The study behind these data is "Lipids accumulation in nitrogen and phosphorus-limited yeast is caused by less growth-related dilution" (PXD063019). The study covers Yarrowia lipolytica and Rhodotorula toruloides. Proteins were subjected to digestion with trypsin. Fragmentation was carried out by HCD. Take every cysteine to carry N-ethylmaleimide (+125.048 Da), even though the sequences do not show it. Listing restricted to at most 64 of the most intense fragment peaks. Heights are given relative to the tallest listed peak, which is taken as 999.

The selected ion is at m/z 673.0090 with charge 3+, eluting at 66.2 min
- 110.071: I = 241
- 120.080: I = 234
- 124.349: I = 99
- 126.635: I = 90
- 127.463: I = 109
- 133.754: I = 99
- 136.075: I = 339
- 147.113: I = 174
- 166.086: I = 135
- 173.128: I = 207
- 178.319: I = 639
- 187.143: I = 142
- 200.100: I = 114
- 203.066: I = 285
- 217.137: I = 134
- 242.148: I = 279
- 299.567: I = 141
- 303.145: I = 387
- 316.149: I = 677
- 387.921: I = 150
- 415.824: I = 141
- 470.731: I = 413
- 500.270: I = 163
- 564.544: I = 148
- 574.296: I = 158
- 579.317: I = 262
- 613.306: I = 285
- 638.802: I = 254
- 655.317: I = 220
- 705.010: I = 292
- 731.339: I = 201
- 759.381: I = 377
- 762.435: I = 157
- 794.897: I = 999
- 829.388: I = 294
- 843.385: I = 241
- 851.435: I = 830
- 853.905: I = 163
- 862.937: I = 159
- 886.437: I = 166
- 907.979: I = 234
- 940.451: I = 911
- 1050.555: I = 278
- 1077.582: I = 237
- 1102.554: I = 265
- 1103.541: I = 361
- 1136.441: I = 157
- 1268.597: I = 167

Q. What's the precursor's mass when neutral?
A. 2016.005 Da, found by subtracting 1.00728 from the m/z and multiplying the difference by 3.

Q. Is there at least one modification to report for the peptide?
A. No reportable modification.

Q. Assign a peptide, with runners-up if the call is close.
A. SDLLALQHQAPTEPNVHF
Certainty: 0.99

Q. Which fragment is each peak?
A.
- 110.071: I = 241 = imm(H)
- 120.080: I = 234 = imm(F)
- 124.349: I = 99 = ?
- 126.635: I = 90 = ?
- 127.463: I = 109 = ?
- 133.754: I = 99 = ?
- 136.075: I = 339 = ?
- 147.113: I = 174 = ?
- 166.086: I = 135 = y1
- 173.128: I = 207 = ?
- 178.319: I = 639 = ?
- 187.143: I = 142 = ?
- 200.100: I = 114 = ?
- 203.066: I = 285 = b2
- 217.137: I = 134 = ?
- 242.148: I = 279 = int(LQ)
- 299.567: I = 141 = ?
- 303.145: I = 387 = y2
- 316.149: I = 677 = b3
- 387.921: I = 150 = ?
- 415.824: I = 141 = ?
- 470.731: I = 413 = y8^2
- 500.270: I = 163 = b5
- 564.544: I = 148 = ?
- 574.296: I = 158 = ?
- 579.317: I = 262 = ?
- 613.306: I = 285 = y5
- 638.802: I = 254 = y11^2
- 655.317: I = 220 = ?
- 705.010: I = 292 = ?
- 731.339: I = 201 = ?
- 759.381: I = 377 = y13^2
- 762.435: I = 157 = ?
- 794.897: I = 999 = y14^2
- 829.388: I = 294 = ?
- 843.385: I = 241 = y7
- 851.435: I = 830 = y15^2
- 853.905: I = 163 = ?
- 862.937: I = 159 = ?
- 886.437: I = 166 = ?
- 907.979: I = 234 = y16^2
- 940.451: I = 911 = y8
- 1050.555: I = 278 = ?
- 1077.582: I = 237 = b10
- 1102.554: I = 265 = ?
- 1103.541: I = 361 = ?
- 1136.441: I = 157 = ?
- 1268.597: I = 167 = ?

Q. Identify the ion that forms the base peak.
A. mz=794.897; ion=y14^2; description=the last 14 residues (ALQHQAPTEPNVHF), charge 2+

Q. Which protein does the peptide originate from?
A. 20S cyclosome subunit BimA/Nuc2/Cdc27 (Rt10032_c08g3474, A0A511KGF6, Rhodotorula toruloides), residues 850 to 867; it is shared, with other genes numbering 1.

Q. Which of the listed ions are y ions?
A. y1, y2, y5, y7, y8, y11, y13, y14, y15 and y16.